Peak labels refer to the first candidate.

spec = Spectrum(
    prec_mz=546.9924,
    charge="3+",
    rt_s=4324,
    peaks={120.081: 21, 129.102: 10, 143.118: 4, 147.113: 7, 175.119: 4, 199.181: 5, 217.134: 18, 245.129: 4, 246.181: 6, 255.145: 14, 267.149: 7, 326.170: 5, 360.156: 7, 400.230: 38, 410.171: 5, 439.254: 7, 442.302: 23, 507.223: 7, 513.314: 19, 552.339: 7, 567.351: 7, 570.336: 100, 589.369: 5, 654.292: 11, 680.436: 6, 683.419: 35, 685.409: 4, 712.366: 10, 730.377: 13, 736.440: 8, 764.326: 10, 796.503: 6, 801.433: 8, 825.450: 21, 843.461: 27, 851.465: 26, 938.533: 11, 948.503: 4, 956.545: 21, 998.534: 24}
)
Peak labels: 175.119 (y(1)); 400.230 (y(4)); 513.314 (y(5)); 570.336 (y(6)); 683.419 (y(7)); 796.503 (y(8)); 730.377 (b(6)); 843.461 (b(7)); 956.545 (b(8)); 255.145 (y(2)-NH3); 712.366 (b(6)-H2O); 825.450 (b(7)-H2O); 938.533 (b(8)-H2O); 326.170 (internal-PDL); 439.254 (internal-PDLL); 552.339 (internal-PDLLL); 120.081 (immonium F)
Suggested sequence: EFKPDLLLIGLGAPR
Match probability: 99%
Lower-ranked matches: -
Monoisotopic mass: 1637.9505 Da; Precursor mass error: +3.0 ppm; Explained intensity: 62%; Bond coverage: 7 of 14; Precursor neutral mass: 1637.955 Da; Residues the ladder does not order: E1-L6, G12-P14

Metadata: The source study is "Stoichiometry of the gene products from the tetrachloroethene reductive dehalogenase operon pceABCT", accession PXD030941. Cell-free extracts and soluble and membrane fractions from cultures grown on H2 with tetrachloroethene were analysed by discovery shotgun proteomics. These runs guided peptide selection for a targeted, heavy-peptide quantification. Sonication lysis, ultracentrifugation into soluble and membrane fractions, RapiGest, reduction/alkylation, Trypsin/LysC digestion, C18 stage tip; nanoLC C18 150 min gradient on Orbitrap Exploris 480, DDA top10 HCD. Enzyme: trypsin. Instrument = Orbitrap Exploris 480.